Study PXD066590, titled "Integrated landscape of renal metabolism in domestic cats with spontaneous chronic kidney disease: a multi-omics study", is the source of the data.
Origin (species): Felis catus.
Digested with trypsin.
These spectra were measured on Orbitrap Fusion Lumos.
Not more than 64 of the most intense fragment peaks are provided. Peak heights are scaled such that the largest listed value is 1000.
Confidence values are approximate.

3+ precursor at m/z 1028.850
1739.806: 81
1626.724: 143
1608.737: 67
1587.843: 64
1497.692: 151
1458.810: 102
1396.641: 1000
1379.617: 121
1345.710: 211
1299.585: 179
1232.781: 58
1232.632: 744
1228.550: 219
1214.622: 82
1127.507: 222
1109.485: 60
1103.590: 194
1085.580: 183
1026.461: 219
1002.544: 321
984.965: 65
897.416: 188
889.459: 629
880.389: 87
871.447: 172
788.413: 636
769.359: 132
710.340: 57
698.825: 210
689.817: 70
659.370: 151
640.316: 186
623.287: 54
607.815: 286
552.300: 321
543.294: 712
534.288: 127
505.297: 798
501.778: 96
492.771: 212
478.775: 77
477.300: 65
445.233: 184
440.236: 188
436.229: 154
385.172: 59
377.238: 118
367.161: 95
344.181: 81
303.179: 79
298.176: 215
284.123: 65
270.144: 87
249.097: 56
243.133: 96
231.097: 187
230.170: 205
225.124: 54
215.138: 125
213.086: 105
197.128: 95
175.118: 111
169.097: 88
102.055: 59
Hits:
  [TMT6plex]-FQPGETLTEILETPATTEQEAEHQR - 0.99
Modifications: a TMT 6/10/11-plex tag on the N-terminus | Calculated mass: 3083.5250 Da | Backbone bonds with an ion: 22 of 24 | Species: Felis catus | Measured neutral mass: 3083.528 Da | Residues the ladder does not order: P3-G4, A21-E22
Marked peaks:
102.055  imm. E
169.097  PA internal
175.118  y1
197.128  TL-H2O internal
213.086  ET-H2O internal
215.138  TL internal
225.124  EI-H2O internal
230.170  intact tag
231.097  ET internal
243.133  EI internal
270.144  TPA internal
284.123  PGE internal
303.179  y2
344.181  ETL internal
377.238  b1
385.172  PGET internal
440.236  y3
477.300  a2
505.297  b2
623.287  y5-NH3
640.316  y5
659.370  b4
689.817  y12-H2O 2+
698.825  y12 2+
769.359  y6
788.413  b5
871.447  b6-H2O
880.389  y7-NH3
889.459  b6
897.416  y7
1002.544  b7
1026.461  y8
1085.580  b8-H2O
1103.590  b8
1109.485  y9-H2O
1127.507  y9
1214.622  b9-H2O
1228.550  y10
1232.632  b9
1299.585  y11
1345.710  b10
1379.617  y12-NH3
1396.641  y12
1458.810  b11
1497.692  y13
1587.843  b12
1626.724  y14
1739.806  y15